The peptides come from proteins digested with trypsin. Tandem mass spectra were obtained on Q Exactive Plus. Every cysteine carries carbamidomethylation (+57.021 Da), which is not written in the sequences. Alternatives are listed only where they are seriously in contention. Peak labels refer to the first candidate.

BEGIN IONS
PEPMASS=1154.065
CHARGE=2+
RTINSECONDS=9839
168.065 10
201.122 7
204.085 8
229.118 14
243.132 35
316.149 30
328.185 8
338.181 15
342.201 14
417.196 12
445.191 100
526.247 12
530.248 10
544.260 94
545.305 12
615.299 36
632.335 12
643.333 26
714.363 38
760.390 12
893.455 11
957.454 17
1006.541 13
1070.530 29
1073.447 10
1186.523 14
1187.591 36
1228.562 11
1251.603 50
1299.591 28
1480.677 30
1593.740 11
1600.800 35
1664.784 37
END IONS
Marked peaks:
| m/z | ion |
|---|---|
| 545.305 | y4 |
| 632.335 | y5 +S |
| 1251.603 | y10 |
| 1480.677 | y12 +ND |
| 1593.740 | y13 +I |
| 1664.784 | y14 +A |
| 316.149 | b3 +SDI |
| 445.191 | b4 +E |
| 544.260 | b5 +V |
| 643.333 | b6 +V |
| 714.363 | b7 +A |
| 1600.800 | y14-CH4SO |
| 526.247 | b5-H2O |
| 417.196 | a4 |
| 201.122 | int(IS) |
| 229.118 | int(DI) |
| 243.132 | int(IE) |
| 328.185 | int(EVV) |
| 338.181 | int(ISH) |
| 342.201 | int(IEV) |
Peptide matches:
#1 SDIEVVAINDPFM[Oxidation]DISHLIY (very likely)
Elemental formula: C104H159N23O34S; Theoretical neutral mass: 2306.1141 Da; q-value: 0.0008; From protein: Glyceraldehyde-3-phosphate dehydrogenase (PBANKA_1326400, A0A509AQ04); Termini: one end was not made by the enzyme